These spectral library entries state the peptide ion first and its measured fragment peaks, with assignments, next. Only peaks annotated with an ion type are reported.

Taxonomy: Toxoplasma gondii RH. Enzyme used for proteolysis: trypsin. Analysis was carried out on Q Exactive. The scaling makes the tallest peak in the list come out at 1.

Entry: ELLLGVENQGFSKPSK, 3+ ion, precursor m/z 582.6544
129.10 1.000 [y1-H2O]
215.14 0.745 [a2]
331.20 0.534 [y3]
243.13 0.406 [b2]
750.42 0.335 [y7]
199.18 0.268 [LL-CO internal]
147.11 0.198 [y1]
216.14 0.155 [y2-H2O]
157.10 0.151 [y3-H2O++]
639.33 0.144 [y12++]
992.52 0.140 [y9]
338.21 0.138 [b3-H2O]
234.15 0.133 [y2]
130.09 0.129 [y1-NH3]
201.12 0.123 [VE-CO internal]
225.12 0.120 [b2-H2O]
207.11 0.117 [FS-CO internal]
227.18 0.116 [LL internal]
1121.57 0.112 [y10]
695.87 0.101 [y13++]
171.11 0.099 [LG internal]
546.32 0.098 [y5]
226.08 0.093 [EN-H2O internal]
693.40 0.088 [y6]
313.19 0.088 [y3-H2O]
356.22 0.081 [b3]
235.11 0.077 [FS internal]
861.44 0.077 [y8-NH3]
561.28 0.077 [y10++]
459.29 0.072 [y4]
243.11 0.060 [NQ internal]
229.12 0.059 [VE internal]
878.47 0.059 [y8]
1104.53 0.057 [y10-NH3]
244.09 0.055 [EN internal]
496.76 0.054 [y9++]
1277.65 0.051 [y12]
552.28 0.051 [y10-H2O++]
284.20 0.049 [LLG internal]
860.47 0.046 [y8-H2O]
286.14 0.028 [GVE internal]
975.48 0.028 [y9-NH3]
752.42 0.026 [y14++]
185.09 0.024 [PS internal]
610.82 0.023 [y11++]
167.08 0.023 [PS-H2O internal]
508.32 0.023 [b5-H2O]
Posterior probability: 99%

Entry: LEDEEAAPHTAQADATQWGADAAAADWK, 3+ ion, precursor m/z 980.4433
975.46 1.000 [y10]
333.19 0.636 [y2]
1161.54 0.563 [y11]
215.14 0.323 [a2]
732.37 0.311 [y7]
590.29 0.302 [y5]
847.40 0.268 [y8]
243.13 0.265 [b2]
519.26 0.249 [y4]
448.22 0.241 [y3]
918.43 0.232 [y9]
661.33 0.210 [y6]
374.12 0.182 [EDE internal]
358.16 0.170 [b3]
245.08 0.169 [ED internal]
1478.65 0.121 [b14]
235.12 0.116 [PH internal]
1272.56 0.103 [y12-NH3]
230.11 0.096 [TQ internal]
329.15 0.094 [ADAA internal]
1549.66 0.091 [b15]
758.32 0.091 [b7]
1778.77 0.090 [b17]
386.17 0.086 [AQAD internal]
687.29 0.078 [b6]
1292.57 0.077 [b12]
487.21 0.073 [b4]
535.27 0.073 [PHTAQ internal]
606.30 0.071 [PHTAQA internal]
740.32 0.070 [b7-H2O]
1146.50 0.067 [b11-H2O]
258.11 0.067 [ADA internal]
992.44 0.065 [b9]
356.11 0.065 [EDE-H2O internal]
1363.61 0.063 [b13]
616.25 0.062 [b5]
1289.60 0.046 [y12]
316.17 0.036 [y2-NH3]
445.16 0.036 [DEEA internal]
1650.73 0.036 [b16]
503.16 0.035 [EDEE internal]
407.20 0.035 [APHT internal]
469.20 0.034 [b4-H2O]
330.13 0.032 [EEA internal]
459.21 0.031 [a4]
336.17 0.031 [PHT internal]
1093.49 0.030 [b10]
598.24 0.028 [b5-H2O]
283.14 0.027 [TAQ-H2O internal]
212.10 0.026 [TQ-H2O internal]
312.12 0.025 [EEA-H2O internal]
301.15 0.024 [TAQ internal]
Posterior probability: 99%

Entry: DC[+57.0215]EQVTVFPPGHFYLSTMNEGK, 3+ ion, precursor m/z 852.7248
789.38 1.000 [y14++]
276.07 0.555 [b2]
1577.75 0.341 [y14]
405.11 0.293 [b3]
1480.69 0.292 [y13]
204.14 0.266 [y2]
533.17 0.261 [b4]
1189.55 0.228 [y10]
766.34 0.180 [y7]
201.12 0.179 [VT internal]
1042.49 0.163 [y9]
863.41 0.161 [y15++ isotope]
217.13 0.149 [FP-CO internal]
258.11 0.129 [EQ internal]
879.42 0.123 [y8]
248.07 0.120 [a2]
740.84 0.118 [y13++]
240.10 0.115 [EQ-H2O internal]
183.11 0.115 [VT-H2O internal]
189.09 0.113 [ST internal]
862.90 0.109 [y15++]
315.17 0.108 [y3-H2O]
632.23 0.101 [b5]
389.19 0.099 [PPGH internal]
536.26 0.090 [PPGHF internal]
780.37 0.088 [y14-H2O++]
699.33 0.087 [PPGHFY internal]
333.18 0.085 [y3]
447.22 0.085 [y4]
418.14 0.084 [C[+57.0215]EQ internal]
1383.63 0.083 [y12]
440.21 0.079 [y8++]
780.86 0.079 [y14-NH3++]
679.31 0.071 [y6]
228.13 0.046 [QV internal]
244.09 0.045 [NE internal]
1560.69 0.045 [y14-NH3]
245.13 0.042 [FP internal]
1326.61 0.041 [y11]
186.12 0.037 [y2-H2O]
387.10 0.036 [b3-H2O]
252.13 0.035 [PPG internal]
715.26 0.034 [b6-H2O]
200.14 0.034 [QV-CO internal]
683.33 0.034 [y12-H2O++]
290.08 0.034 [C[+57.0215]E internal]
357.18 0.034 [EQV internal]
602.27 0.033 [PGHFY internal]
Posterior probability: 99%

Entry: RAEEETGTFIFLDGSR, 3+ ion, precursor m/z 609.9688
694.35 1.000 [y6]
319.17 0.962 [y3]
547.29 0.454 [y5]
856.38 0.430 [b8-H2O]
1021.46 0.388 [b9]
807.44 0.371 [y7]
233.17 0.265 [FI-CO internal]
434.20 0.263 [y4]
874.39 0.244 [b8]
615.27 0.195 [b5]
175.12 0.187 [y1]
994.46 0.182 [a9 isotope]
993.46 0.180 [a9]
773.34 0.081 [b7]
261.16 0.066 [FI internal]
158.09 0.063 [y1-NH3]
245.13 0.061 [y2-NH3]
Posterior probability: 99%